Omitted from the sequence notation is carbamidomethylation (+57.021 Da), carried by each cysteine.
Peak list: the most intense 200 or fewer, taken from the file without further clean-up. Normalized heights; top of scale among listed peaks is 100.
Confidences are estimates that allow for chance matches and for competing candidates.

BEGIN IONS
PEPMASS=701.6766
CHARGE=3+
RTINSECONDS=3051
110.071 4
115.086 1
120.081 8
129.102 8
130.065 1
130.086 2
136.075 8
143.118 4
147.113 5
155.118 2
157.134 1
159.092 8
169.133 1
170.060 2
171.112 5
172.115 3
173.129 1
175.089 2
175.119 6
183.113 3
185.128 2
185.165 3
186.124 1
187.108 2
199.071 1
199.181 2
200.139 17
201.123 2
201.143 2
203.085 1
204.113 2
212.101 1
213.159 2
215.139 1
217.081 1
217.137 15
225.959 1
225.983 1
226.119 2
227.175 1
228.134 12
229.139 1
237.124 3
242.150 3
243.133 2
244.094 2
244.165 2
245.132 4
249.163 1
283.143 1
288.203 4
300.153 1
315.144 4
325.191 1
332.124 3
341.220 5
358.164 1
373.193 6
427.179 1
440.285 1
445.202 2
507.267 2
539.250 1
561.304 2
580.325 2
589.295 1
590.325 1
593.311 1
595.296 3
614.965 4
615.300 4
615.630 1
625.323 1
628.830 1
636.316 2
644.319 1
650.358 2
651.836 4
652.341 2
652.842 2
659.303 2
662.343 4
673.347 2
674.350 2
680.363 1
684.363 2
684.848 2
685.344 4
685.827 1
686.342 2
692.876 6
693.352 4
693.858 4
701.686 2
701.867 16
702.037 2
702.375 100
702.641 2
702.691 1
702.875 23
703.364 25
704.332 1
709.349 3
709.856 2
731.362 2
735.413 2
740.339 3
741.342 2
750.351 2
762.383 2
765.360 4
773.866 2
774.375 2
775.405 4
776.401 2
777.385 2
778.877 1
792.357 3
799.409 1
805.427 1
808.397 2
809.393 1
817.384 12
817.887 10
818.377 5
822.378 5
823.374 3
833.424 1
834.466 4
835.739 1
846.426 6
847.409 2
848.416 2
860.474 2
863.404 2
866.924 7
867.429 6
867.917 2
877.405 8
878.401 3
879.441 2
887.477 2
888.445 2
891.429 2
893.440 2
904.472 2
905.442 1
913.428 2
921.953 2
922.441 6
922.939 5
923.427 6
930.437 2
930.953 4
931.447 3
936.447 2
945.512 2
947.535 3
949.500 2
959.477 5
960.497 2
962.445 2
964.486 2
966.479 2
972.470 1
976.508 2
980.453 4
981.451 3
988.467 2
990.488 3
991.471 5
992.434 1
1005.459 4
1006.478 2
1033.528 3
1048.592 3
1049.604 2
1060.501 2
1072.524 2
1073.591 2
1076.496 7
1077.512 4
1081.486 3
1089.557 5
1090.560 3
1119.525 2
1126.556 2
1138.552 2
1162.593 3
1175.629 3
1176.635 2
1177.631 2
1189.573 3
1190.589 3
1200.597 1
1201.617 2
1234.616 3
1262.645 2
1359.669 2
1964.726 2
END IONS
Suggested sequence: NIIVFYGSQTGTGEEFANR
Posterior probability: 99%
PTMs: none; Molecular formula: C93H139N25O31; Monoisotopic mass: 2102.0069 Da; Precursor error: +0.5 ppm; Cleavages seen: 11 of 18; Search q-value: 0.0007; Residues the ladder does not order: N1-I2, F5-Q9, F16-N18
Annotation: 175.119 is y1, 507.267 is y4, 636.316 is y5, 765.360 is y6, 822.378 is y7, 923.427 is y8, 980.453 is y9, 1081.486 is y10, 228.134 is b2, 341.220 is b3, 440.285 is b4, 962.445 is y9-H2O, 1162.593 is b11-H2O, 200.139 is a2, 120.081 is immonium F, 136.075 is immonium Y, 201.143 is a2 isotope, 229.139 is b2 isotope, 823.374 is y7 isotope, 981.451 is y9 isotope

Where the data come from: Organism: Scophthalmus maximus. The sample: material: liver lipid droplets; time: 48 hours post-injection; treatment: PBS injection (control). The protease here was trypsin. MS instrument: Q Exactive HF | fragmentation: HCD.